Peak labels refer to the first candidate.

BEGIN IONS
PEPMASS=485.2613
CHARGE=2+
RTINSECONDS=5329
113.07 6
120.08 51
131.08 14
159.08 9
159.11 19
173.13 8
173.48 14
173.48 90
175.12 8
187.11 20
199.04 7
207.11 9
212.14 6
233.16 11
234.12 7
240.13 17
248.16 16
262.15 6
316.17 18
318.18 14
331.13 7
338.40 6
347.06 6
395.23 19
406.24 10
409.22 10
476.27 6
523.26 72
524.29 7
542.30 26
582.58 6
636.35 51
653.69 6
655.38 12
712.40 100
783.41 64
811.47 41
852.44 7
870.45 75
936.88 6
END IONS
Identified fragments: [(175.12, "y1 +R"), (262.15, "y2 +S"), (409.22, "y3 +F"), (523.26, "y4 +N"), (636.35, "y5 +L"), (783.41, "y6 +F"), (870.45, "y7 +S"), (187.11, "b2 +VS"), (852.44, "y7-18"), (316.17, "b3-18"), (159.11, "a2"), (120.08, "F immonium")]
Putative IDs: {"VSFLNFSR": "99%"}
Modified residues: none; Elemental formula: C45H68N12O12; Mass error: +0.1 ppm; Explained intensity: 45%; Bonds covered: 7 of 7; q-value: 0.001; Measured neutral mass: 968.508 Da; Peptide ends: one end was not made by the enzyme

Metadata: Sample organism: Chlamydomonas reinhardtii. Recorded for this sample: material: soluble secretome of mating gametes; extract: SDS-PAGE gel slice, tryptic digest. The proteins were cleaved with trypsin. Peptides were fragmented with HCD and the spectra were recorded on Orbitrap Fusion.